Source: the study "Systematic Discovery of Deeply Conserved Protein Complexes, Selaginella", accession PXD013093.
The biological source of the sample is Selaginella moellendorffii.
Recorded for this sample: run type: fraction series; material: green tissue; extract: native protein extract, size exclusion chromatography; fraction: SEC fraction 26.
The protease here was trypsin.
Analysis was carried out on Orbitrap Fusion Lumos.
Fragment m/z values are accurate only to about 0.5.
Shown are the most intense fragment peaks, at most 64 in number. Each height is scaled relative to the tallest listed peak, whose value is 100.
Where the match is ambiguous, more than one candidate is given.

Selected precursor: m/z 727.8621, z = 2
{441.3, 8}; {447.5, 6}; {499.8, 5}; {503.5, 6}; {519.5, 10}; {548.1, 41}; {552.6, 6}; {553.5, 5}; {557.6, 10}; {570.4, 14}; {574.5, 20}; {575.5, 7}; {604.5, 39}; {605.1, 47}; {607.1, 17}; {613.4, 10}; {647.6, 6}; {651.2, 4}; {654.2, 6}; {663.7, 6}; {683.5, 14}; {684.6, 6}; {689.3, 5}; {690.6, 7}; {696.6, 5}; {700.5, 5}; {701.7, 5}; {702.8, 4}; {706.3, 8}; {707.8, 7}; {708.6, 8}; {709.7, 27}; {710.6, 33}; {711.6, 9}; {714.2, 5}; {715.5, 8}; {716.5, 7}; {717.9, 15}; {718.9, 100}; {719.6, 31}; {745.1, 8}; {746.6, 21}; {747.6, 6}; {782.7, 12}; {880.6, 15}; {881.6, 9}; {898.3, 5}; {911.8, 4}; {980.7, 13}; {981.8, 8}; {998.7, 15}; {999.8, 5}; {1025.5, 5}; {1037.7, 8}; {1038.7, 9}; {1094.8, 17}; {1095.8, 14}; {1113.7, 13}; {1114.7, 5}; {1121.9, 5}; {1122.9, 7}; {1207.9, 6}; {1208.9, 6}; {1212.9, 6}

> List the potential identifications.
ELVDSEVLEHER
P(correct): 0.99
Other possibilities: none

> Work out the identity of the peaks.
441.3 = y3, 499.8 = y8 2+, 557.6 = y9 2+, 570.4 = y4, 607.1 = y10 2+, 683.5 = y5, 684.6 = y5 isotope, 718.9 = parent-H2O 2+, 782.7 = y6, 980.7 = y8-H2O, 981.8 = y8-H2O isotope, 998.7 = y8, 999.8 = y8 isotope, 1113.7 = y9, 1114.7 = y9 isotope, 1212.9 = y10

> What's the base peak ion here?
For m/z 718.9, the assignment is parent-H2O 2+: the whole peptide after loss of water.